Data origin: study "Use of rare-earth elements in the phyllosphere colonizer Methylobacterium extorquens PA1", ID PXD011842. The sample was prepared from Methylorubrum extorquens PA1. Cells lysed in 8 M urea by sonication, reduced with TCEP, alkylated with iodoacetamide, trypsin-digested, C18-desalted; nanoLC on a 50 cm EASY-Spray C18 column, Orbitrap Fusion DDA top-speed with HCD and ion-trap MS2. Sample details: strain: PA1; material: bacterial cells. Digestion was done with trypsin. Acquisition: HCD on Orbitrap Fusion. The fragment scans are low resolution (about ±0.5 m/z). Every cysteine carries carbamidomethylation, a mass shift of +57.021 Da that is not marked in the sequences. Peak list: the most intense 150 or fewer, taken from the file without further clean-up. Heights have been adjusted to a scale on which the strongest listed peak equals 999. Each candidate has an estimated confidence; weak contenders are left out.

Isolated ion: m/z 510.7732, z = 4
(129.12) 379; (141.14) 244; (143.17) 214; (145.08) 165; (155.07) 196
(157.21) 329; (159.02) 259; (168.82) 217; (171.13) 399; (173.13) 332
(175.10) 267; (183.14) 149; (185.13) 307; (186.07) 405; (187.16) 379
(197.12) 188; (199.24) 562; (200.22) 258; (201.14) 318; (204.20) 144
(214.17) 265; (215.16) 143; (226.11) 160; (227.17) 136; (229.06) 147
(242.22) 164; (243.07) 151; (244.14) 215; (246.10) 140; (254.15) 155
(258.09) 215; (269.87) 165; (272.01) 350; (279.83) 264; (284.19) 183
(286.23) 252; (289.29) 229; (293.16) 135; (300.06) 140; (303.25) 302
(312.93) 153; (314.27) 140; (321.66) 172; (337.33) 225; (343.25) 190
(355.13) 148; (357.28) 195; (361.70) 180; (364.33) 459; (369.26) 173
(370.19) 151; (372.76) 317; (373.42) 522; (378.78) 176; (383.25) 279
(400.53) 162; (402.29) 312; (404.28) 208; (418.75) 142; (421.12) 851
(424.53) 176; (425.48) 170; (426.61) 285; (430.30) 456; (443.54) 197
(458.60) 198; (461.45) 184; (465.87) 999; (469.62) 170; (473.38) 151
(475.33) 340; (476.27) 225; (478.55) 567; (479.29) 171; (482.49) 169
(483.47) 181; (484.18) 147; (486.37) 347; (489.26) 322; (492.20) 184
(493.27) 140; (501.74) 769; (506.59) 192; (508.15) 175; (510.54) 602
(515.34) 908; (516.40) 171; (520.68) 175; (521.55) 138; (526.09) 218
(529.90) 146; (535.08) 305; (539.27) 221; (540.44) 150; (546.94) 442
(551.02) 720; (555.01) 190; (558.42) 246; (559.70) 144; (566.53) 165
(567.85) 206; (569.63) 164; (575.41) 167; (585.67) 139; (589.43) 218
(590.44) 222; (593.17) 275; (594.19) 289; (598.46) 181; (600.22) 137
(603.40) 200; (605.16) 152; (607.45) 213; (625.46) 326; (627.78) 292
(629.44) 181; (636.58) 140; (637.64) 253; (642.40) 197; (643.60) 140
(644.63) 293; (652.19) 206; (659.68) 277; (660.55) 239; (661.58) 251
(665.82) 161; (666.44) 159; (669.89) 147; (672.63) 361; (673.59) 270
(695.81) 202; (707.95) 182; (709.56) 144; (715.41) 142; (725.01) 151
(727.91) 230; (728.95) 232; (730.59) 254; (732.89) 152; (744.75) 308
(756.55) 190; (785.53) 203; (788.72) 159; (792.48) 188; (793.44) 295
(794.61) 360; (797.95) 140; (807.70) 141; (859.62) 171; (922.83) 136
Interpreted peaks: 373.42 -> y3, 558.42 -> y5, 744.75 -> y7, 859.62 -> y8, 515.34 -> y10^2+, 551.02 -> y11^2+, 201.14 -> b2, 157.21 -> y1-18, 173.13 -> a2
Match: EAAIQLSNIAVADAN[+0.9840]GKPTR, 0.98
Modifications: deamidation on N15
Chemical formula: C86H146N26O31
Calculated monoisotopic mass: 2039.0647 Da
Error: -0.5 ppm
Explained intensity: 10%
Bonds covered: 7 of 19
Protein: Large ribosomal subunit protein uL24 (rplX, A9W4S9)
Residues: 61-80